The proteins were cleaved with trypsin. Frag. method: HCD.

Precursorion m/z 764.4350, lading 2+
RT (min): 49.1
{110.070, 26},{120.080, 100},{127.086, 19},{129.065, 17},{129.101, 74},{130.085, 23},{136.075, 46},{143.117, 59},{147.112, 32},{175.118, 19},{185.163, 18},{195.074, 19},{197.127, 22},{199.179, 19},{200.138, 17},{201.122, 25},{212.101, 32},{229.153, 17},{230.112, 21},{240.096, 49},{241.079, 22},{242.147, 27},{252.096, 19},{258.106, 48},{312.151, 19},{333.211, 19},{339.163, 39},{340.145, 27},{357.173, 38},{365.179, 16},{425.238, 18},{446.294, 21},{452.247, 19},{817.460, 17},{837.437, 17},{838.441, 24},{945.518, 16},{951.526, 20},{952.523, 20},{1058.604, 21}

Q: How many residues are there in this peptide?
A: 13 residues long.

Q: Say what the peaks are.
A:
- y1, 147.112
- y3, 333.211
- y4, 446.294
- y7, 817.460
- y8, 945.518
- y9, 1058.604
- b2, 258.106
- b3, 357.173
- y1-H2O, 129.101
- y1-NH3, 130.085
- y2-NH3, 229.153
- b2-H2O, 240.096
- b2-NH3, 241.079
- b3-H2O, 339.163
- b3-NH3, 340.145
- b4-H2O, 452.247
- a2, 230.112

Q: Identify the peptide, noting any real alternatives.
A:
#1 QEVILQELELSVK - 0.99

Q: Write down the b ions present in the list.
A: b2 and b3.

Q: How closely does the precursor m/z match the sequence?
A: Referenced to the computed m/z of 764.4351, the error is -0.1 ppm.

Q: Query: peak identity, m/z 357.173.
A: The peak at m/z 357.173 is the ion b3, which here means the first 3 residues (QEV), charge 1+.

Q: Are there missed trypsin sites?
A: It has none.